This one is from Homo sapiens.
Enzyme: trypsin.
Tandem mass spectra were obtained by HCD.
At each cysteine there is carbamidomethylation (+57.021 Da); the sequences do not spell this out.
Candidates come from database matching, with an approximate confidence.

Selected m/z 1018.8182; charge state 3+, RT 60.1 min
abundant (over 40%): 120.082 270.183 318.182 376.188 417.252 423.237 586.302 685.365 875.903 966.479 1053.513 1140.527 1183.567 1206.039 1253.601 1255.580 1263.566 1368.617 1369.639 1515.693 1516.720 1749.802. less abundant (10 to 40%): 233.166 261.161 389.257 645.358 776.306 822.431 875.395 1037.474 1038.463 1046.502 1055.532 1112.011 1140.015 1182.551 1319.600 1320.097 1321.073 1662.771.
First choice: VGIFLDMGMQNVSFFDAESGSHVYTFR
Reliability: high
Modified residues: none
Elemental formula: C138H200N34O41S2
Monoisotopic mass: 3053.4052 Da
Matched intensity: 73%
Bond coverage: 16 of 26
Neutral mass: 3053.433 Da
Order taken from the database: V1-I3, L5-D6, G8-V12, G20-S21, T25-R27
Peak annotations: 120.082 [immonium F] | 233.166 [IF-28 internal] | 261.161 [IF internal] | 270.183 [b3] | 318.182 [GIF internal] | 376.188 [FLD internal] | 389.257 [a4] | 417.252 [b4] | 423.237 [y3] | 586.302 [y4] | 645.358 [b6] | 685.365 [y5] | 822.431 [y6] | 875.395 [y15^2] | 875.903 [y15^2+i] | 966.479 [y8] | 1037.474 [y18-17^2] | 1053.513 [y9] | 1140.015 [y20^2] | 1182.551 [y10] | 1253.601 [y11] | 1319.600 [y23^2] | 1320.097 [y23^2+i] | 1368.617 [y12] | 1515.693 [y13] | 1662.771 [y14] | 1749.802 [y15]